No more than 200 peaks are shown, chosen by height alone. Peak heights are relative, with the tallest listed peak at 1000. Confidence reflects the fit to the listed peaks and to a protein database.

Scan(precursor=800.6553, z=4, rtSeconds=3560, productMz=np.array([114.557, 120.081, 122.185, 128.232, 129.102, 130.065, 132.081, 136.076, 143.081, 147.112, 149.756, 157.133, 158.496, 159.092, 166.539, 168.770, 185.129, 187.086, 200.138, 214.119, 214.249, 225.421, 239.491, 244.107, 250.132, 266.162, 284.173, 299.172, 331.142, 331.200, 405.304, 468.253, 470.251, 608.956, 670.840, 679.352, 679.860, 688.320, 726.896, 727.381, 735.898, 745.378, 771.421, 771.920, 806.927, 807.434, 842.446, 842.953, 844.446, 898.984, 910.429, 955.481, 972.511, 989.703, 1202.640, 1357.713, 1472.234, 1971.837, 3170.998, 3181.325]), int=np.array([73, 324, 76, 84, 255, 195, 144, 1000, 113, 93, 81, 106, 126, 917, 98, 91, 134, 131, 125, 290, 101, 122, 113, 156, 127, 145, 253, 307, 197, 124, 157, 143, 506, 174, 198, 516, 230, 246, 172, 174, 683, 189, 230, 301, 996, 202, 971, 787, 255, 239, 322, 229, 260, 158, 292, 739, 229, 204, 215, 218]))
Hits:
1. FSKFGDDLYSGWLAAALGTNLQVQFWHK (confidence 0.90)
PTMs: none
Chemical formula: C152H215N37O40
Calculated monoisotopic mass: 3198.5927 Da
Error: -0.2 ppm
Explained intensity: 75%
Backbone bonds with an ion: 13 of 27
Protein's organism: Homo sapiens
Order not fixed by the main ion series: F1-L8, Y9-W12, G18-L21, Q24-F25
Fragment annotation: 136.076 = imm. Y, 806.927 = y14(2+), 842.446 = y15(2+), 159.092 = imm. W, 842.953 = y15(2+)+i, 1357.713 = y11, 735.898 = y12(2+), 679.352 = y11(2+), 470.251 = y3, 120.081 = imm. F, 910.429 = b8, 771.920 = y13(2+)+i, 214.119 = int(AAA), 972.511 = y7, 129.102 = y1-H2O, 844.446 = y6, 284.173 = y2, 898.984 = y16(2+), 679.860 = y11(2+)+i, 771.421 = y13(2+), 955.481 = y7-NH3, 807.434 = y14(2+)+i, 670.840 = y11-NH3(2+), 331.142 = int(SGW), 745.378 = y5, 727.381 = y12-NH3(2+), 726.896 = y12-H2O(2+), 244.107 = int(GW), 266.162 = y2-H2O, 185.129 = int(LA), 143.081 = int(AA), 157.133 = int(LA-CO), 147.112 = y1

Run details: The sample was prepared from Homo sapiens. Protease for the digest: trypsin. Fragmentation used: HCD.